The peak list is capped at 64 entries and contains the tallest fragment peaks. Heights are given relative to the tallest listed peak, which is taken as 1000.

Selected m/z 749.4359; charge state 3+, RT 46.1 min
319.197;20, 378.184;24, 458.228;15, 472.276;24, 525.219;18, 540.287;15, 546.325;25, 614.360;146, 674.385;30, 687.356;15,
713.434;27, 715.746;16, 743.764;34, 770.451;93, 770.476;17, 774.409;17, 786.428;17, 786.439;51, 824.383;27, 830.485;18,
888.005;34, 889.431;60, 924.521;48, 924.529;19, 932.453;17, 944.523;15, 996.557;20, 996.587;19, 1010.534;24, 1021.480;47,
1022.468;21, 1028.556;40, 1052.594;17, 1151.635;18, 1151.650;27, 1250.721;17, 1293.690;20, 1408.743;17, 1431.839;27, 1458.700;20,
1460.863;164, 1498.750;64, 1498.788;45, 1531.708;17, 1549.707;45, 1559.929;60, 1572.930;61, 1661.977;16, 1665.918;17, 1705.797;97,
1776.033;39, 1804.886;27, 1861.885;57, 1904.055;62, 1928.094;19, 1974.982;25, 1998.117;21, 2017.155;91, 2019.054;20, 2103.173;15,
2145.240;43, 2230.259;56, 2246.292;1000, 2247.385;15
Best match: TKIENTVPLVVQHLQNIATK
Reliability: very high
Molecular formula: C100H172N28O30 | Bond coverage: 13 of 19 | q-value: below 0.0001 | Organism: Chryseobacterium nematophagum | Measured neutral mass: 2245.286 Da | Residues the ladder does not order: N5-T6, P8-L9, H13-L14, N16-I17, A18-K20
Peak annotations: y3 (319.197) | internal IENT (458.228) | b4 (472.276) | y5 (546.325) | y6 (674.385) | b6 (687.356) | prec-NH3(3+) (743.764) | y7-NH3 (770.451) | b7 (786.439) | y16(2+) (888.005) | y8 (924.529) | b9 (996.587) | y9 (1052.594) | y10 (1151.650) | y11 (1250.721) | y13 (1460.863) | y14 (1559.929) | b14 (1572.930) | y17 (1904.055) | b17 (1928.094) | y18 (2017.155) | y19 (2145.240) | prec (2246.292)

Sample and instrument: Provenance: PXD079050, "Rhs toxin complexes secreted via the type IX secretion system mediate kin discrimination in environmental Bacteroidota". The biological material was derived from Chryseobacterium nematophagum. Sample details: material: culture supernatant (secreted proteins); genotype: wild type; time: overnight culture; extract: TCA precipitation. Protease: trypsin. Instrument for these spectra: timsTOF HT.